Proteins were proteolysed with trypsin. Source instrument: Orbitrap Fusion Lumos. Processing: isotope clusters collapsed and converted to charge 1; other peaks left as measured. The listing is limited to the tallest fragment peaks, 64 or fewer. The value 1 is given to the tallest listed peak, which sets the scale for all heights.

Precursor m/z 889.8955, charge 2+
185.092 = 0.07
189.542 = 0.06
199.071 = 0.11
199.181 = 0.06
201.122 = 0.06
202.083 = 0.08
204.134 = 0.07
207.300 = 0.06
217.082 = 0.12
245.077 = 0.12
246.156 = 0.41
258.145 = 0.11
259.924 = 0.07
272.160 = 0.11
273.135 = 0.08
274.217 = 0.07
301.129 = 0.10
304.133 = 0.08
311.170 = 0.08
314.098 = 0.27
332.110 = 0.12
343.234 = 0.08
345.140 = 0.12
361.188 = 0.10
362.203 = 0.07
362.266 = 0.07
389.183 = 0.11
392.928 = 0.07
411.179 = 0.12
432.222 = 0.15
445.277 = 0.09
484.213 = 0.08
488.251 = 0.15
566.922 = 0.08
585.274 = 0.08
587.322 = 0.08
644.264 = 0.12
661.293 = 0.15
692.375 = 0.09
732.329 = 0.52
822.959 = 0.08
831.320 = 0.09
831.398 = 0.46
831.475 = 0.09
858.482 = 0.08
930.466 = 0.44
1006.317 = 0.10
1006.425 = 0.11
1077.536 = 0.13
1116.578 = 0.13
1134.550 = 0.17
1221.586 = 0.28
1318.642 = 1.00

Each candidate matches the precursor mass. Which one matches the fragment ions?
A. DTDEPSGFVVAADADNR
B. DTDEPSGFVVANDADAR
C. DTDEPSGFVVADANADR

B (DTDEPSGFVVANDADAR).

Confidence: 99%
Fragment annotation:
  246.156 y2 +AR
  361.188 y3 +D
  432.222 y4 +A
  661.293 y6 +ND
  732.329 y7 +A
  831.398 y8 +V
  930.466 y9 +V
  1077.536 y10 +F
  1134.550 y11 +G
  1221.586 y12 +S
  1318.642 y13 +P
  217.082 b2 +DT
  332.110 b3 +D
  644.264 y6-NH3
  199.071 b2-H2O
  314.098 b3-H2O
  831.320 b8-H2O
  185.092 int. PS
  245.077 int. DE
  389.183 int. PSGF
  488.251 int. PSGFV
  587.322 int. PSGFVV